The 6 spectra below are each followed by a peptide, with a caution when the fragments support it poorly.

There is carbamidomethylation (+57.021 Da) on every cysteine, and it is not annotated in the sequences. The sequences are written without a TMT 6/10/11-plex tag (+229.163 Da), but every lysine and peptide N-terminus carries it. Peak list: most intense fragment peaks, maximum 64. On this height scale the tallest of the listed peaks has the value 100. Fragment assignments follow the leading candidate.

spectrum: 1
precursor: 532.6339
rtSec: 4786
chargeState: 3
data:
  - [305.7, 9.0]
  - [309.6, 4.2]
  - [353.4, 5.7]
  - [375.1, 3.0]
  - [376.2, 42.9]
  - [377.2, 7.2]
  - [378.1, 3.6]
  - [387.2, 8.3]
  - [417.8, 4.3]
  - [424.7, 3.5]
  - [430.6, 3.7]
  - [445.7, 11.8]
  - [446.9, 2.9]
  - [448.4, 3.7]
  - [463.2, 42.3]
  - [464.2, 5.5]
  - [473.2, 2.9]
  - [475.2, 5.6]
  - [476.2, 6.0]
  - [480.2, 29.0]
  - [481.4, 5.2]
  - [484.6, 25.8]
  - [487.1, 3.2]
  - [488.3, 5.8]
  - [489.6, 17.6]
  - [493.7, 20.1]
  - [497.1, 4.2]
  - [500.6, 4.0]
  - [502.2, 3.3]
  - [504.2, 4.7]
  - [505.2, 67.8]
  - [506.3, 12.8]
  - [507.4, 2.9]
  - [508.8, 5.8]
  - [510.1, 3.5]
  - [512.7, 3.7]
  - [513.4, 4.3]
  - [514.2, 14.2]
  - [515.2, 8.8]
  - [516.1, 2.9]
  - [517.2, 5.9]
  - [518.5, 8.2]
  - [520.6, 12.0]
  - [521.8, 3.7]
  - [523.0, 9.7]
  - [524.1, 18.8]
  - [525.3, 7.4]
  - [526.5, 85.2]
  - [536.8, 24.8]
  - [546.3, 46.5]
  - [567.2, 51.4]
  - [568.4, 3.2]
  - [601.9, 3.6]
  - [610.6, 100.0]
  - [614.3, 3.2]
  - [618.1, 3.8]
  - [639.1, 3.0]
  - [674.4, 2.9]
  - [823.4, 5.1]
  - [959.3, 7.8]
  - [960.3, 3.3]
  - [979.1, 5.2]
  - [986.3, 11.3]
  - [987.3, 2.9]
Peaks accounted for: y1 +K (376.2) | y2 +S (463.2) | y3++ +F (305.7) | y4++ +Y (387.2) | y5++ +S (430.6) | b2 +FV (476.2) | b5 +PYS (823.4) | b6 +Y (986.3) | b6++ (493.7) | b7++ +F (567.2) | b6-H2O++ (484.6) | y8++ or b8++ (610.6) | precursor-H2O+++ (526.5) | y2 isotope (464.2) | b6 isotope (987.3)
Putative IDs:
#1 FVPYSYFSK (0.98)
Precursor error: -0.2 ppm; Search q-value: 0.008; Precursor neutral mass: 1594.880 Da

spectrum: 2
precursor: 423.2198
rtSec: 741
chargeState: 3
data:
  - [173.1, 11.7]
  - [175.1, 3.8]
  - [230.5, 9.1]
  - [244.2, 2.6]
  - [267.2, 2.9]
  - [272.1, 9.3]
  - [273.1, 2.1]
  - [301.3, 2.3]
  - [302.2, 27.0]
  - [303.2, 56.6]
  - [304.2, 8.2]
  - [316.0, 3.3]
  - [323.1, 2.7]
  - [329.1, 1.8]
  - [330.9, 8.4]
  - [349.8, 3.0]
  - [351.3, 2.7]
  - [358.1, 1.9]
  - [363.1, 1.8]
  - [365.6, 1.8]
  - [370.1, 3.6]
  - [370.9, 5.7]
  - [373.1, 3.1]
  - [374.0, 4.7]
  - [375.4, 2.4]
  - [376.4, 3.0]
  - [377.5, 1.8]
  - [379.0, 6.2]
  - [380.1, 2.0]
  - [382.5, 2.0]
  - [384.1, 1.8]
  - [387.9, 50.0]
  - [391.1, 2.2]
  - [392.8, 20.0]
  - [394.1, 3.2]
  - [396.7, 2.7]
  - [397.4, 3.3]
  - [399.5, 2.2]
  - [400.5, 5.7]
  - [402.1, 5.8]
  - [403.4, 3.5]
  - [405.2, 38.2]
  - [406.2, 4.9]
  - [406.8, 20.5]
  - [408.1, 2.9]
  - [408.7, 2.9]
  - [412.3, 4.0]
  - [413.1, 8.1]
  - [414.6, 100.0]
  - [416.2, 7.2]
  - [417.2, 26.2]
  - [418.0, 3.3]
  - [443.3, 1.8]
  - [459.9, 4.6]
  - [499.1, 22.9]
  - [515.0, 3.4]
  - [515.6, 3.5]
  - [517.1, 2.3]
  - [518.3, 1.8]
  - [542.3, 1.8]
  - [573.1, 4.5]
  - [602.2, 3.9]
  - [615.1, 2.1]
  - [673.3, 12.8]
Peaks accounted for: no ion series assigned
Putative IDs: not identified
Precursor neutral mass: 1266.638 Da

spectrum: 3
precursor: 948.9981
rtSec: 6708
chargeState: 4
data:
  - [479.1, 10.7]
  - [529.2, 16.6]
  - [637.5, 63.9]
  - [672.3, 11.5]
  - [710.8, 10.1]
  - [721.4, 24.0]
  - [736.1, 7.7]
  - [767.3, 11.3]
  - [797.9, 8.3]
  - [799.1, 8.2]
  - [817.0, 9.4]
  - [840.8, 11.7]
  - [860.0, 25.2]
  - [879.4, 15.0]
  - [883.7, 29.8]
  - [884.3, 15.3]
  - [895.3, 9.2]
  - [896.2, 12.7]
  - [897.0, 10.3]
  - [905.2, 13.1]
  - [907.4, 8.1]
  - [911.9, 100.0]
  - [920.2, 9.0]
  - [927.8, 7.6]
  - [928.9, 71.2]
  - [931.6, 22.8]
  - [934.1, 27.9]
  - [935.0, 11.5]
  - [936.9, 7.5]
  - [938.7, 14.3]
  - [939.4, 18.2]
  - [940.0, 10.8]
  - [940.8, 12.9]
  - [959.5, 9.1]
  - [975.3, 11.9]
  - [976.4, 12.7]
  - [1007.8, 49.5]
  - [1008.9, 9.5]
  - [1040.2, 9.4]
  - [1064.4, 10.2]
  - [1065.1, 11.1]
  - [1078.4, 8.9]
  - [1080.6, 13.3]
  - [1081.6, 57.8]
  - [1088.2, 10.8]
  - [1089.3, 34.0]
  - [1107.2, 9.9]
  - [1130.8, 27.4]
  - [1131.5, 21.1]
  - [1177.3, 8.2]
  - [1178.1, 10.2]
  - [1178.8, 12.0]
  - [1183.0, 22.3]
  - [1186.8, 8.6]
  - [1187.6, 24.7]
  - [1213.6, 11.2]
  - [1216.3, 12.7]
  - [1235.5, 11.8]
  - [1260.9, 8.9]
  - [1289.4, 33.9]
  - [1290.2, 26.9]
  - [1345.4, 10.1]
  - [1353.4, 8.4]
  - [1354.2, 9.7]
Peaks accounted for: no ion series assigned
Putative IDs: unassigned
Precursor neutral mass: 3791.963 Da

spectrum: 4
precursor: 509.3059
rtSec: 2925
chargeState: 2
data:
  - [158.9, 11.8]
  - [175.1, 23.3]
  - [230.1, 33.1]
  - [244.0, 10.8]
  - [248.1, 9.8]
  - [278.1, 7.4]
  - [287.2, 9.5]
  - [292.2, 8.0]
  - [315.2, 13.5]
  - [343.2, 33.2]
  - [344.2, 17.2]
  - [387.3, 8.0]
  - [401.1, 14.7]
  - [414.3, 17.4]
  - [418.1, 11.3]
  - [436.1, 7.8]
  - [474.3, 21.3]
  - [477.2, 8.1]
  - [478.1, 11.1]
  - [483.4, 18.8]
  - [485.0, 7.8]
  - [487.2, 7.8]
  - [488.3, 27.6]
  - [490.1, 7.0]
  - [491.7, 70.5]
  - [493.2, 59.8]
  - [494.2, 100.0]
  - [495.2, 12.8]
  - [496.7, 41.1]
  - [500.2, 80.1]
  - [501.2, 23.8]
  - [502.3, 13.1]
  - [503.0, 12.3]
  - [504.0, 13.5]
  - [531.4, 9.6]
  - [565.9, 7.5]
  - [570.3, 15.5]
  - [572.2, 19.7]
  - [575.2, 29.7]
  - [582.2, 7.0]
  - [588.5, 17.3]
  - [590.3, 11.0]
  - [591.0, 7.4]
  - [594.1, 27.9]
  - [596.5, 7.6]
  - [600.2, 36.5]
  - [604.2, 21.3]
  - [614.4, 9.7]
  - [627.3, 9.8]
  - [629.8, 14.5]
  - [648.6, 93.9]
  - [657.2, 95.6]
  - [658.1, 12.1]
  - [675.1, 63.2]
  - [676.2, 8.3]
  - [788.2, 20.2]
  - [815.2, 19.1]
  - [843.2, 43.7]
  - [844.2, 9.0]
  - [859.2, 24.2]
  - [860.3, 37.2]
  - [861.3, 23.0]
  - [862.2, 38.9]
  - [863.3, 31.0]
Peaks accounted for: y1 +R (175.1) | y3 +GW (418.1) | y5 +SV (604.2) | y6 +A (675.1) | b1 +L (343.2) | b2 +A (414.3) | b4 +SV (600.2) | b5 +G (657.2) | b6 +W (843.2) | y3-NH3 (401.1) | b4-H2O (582.2) | a1 (315.2) | precursor-H2O++ (500.2) | immonium W (158.9) | b5 isotope (658.1) | y6 isotope (676.2) | b6 isotope (844.2)
Putative IDs:
#1 LASVGWR (0.70)
Precursor neutral mass: 1016.597 Da

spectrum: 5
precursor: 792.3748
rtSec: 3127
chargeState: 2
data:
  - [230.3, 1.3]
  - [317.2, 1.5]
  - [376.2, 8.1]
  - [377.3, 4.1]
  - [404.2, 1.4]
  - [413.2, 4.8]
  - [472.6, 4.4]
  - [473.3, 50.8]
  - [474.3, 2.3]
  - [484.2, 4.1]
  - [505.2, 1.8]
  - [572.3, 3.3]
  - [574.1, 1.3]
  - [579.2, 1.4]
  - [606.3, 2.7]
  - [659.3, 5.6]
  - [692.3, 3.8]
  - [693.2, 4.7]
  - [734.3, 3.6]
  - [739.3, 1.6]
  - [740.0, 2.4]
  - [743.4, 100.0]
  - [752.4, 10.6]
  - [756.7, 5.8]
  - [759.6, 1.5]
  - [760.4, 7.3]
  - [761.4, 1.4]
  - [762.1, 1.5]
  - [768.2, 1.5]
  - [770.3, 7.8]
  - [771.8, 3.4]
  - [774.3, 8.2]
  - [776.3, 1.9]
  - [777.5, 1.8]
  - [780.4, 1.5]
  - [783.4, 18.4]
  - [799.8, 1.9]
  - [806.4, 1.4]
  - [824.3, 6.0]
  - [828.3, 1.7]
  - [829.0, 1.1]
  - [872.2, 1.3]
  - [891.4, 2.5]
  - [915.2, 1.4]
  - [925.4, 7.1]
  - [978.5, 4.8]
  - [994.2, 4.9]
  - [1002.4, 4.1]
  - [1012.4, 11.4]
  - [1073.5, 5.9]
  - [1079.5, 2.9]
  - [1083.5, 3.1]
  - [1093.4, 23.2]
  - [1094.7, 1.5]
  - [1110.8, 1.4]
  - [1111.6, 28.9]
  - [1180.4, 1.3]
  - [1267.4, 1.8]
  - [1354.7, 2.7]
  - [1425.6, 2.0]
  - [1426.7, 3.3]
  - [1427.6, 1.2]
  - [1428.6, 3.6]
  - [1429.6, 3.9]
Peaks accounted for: y10 (1002.4) | y11 +A (1073.5) | b3-H3PO4 (413.2) | b4-H3PO4 (484.2) | precursor-H3PO4++ (743.4) | precursor-H2O++ (783.4)
Putative IDs:
#1 GGS[Phospho]APEGAAYAAPR (0.50)
Precursor neutral mass: 1582.735 Da

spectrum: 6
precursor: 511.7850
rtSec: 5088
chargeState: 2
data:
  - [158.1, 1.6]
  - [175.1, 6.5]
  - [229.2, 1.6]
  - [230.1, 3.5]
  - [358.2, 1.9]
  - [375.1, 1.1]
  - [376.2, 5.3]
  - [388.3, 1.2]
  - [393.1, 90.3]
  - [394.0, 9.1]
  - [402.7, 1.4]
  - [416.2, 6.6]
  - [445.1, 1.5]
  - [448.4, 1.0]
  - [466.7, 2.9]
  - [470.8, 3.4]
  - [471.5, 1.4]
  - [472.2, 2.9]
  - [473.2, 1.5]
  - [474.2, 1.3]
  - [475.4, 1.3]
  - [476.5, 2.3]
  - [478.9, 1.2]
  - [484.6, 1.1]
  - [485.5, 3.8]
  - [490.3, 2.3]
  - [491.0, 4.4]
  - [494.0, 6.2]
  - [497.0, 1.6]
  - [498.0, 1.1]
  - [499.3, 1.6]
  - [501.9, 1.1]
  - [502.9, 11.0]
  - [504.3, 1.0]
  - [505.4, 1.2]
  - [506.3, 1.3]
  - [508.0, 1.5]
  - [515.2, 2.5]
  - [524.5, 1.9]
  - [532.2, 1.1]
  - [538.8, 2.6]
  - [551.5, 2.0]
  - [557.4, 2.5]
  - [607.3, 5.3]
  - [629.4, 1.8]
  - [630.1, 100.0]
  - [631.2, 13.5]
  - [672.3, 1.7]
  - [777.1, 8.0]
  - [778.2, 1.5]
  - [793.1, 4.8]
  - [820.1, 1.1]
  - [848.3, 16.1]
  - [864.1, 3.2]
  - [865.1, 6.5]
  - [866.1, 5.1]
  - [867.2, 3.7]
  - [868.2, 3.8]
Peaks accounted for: no ion series assigned
Putative IDs: unknown
Precursor neutral mass: 1021.555 Da

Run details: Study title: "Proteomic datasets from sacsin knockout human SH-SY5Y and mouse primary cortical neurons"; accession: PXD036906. Derived from Mus musculus. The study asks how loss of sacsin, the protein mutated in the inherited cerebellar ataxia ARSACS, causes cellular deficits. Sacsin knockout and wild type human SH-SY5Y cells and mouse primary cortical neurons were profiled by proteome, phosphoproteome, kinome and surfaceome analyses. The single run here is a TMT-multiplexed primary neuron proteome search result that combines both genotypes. Peptides were produced with trypsin as the protease. Fragmented by CID. MS2 resolution: low (0.5 m/z tolerance).